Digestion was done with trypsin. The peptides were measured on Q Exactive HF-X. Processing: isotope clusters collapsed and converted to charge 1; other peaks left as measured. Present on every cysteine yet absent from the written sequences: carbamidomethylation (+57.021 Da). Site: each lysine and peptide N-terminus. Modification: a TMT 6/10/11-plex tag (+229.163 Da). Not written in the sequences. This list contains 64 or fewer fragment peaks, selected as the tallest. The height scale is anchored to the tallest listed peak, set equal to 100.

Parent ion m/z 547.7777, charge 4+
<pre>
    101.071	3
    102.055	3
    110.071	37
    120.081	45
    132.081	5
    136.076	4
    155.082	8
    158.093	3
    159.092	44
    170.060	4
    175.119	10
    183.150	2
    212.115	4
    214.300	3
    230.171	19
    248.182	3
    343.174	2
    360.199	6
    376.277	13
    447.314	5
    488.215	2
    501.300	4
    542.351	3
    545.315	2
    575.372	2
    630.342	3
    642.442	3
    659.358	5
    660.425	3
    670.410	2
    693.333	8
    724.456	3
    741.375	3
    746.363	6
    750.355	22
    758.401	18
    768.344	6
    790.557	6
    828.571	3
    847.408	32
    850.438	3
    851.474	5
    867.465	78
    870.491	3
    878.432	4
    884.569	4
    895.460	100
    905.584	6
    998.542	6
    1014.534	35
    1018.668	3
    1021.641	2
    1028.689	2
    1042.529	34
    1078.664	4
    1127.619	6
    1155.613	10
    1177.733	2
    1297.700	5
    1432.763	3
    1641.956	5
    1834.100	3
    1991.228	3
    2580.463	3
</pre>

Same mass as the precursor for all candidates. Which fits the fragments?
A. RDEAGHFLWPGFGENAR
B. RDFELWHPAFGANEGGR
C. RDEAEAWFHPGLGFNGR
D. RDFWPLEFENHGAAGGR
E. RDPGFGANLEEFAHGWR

Selected: A, RDEAGHFLWPGFGENAR. Matched b and y ions per candidate: 12 for A, 2 for B, 3 for C, 3 for D and 2 for E.

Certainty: 99%
Peaks accounted for: 175.119 [y1], 360.199 [y3], 693.333 [y6], 750.355 [y7], 847.408 [y8], 501.300 [b2], 630.342 [b3], 758.401 [b5], 895.460 [b6], 1042.529 [b7], 1155.613 [b8], 850.438 [b13^2], 158.093 [y1-17], 343.174 [y3-17], 741.375 [b5-17], 878.432 [b6-17], 867.465 [a6], 1014.534 [a7], 1127.619 [a8], 155.082 [int PG], 488.215 [int PGFGE], 102.055 [imm(E)], 110.071 [imm(H)], 120.081 [imm(F)], 159.092 [imm(W)], 230.171 [intact tag]